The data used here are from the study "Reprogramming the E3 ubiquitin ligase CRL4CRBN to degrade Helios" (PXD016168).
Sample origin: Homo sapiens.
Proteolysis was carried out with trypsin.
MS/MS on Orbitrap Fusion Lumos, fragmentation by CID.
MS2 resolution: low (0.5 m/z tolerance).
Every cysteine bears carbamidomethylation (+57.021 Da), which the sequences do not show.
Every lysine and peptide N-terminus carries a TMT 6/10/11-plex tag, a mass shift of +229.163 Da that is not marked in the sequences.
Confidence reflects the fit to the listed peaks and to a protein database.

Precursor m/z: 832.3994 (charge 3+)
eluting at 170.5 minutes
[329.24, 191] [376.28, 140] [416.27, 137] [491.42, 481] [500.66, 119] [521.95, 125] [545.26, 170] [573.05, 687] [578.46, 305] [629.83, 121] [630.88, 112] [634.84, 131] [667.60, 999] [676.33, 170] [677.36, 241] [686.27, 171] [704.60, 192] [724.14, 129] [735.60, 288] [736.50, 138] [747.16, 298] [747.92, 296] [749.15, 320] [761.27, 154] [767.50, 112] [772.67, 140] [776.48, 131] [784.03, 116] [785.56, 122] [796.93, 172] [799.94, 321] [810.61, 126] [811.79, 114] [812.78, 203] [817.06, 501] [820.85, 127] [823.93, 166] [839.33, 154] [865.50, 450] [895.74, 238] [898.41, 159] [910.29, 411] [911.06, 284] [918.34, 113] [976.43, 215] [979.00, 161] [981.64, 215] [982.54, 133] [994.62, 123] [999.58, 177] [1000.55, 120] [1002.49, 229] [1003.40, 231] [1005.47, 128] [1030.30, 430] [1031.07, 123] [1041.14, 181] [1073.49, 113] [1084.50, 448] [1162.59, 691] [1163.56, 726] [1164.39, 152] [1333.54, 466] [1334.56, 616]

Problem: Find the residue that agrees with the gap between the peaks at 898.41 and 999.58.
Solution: The two peaks differ by 101.17; this matches threonine (T), residue mass 101.05.

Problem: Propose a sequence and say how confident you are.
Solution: YTLQYTYPYAYYMESGPR
Probability correct: 0.99

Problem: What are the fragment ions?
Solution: y3 = 329.24; y4 = 416.27; y5 = 545.26; y11^2+ = 667.60; y6 = 676.33; b4 = 735.60; b4 isotope = 736.50; y12^2+ = 749.15; y7 = 839.33; b5 = 898.41; b12^2+ = 910.29; b13^2+ = 976.43; b6-H2O = 981.64; b6 = 999.58; b6 isotope = 1000.55; y8 = 1002.49; y9 = 1073.49; b15^2+ = 1084.50; b7 = 1162.59; y11 = 1333.54

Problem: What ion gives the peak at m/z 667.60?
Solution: Ion: y11^2+. m/z: 667.60. Corresponds to the last 11 residues (PYAYYMESGPR), charge 2+.

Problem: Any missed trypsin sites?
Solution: Zero missed sites.

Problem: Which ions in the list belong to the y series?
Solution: y3, y4, y5, y6, y7, y8, y9, y11 and y12.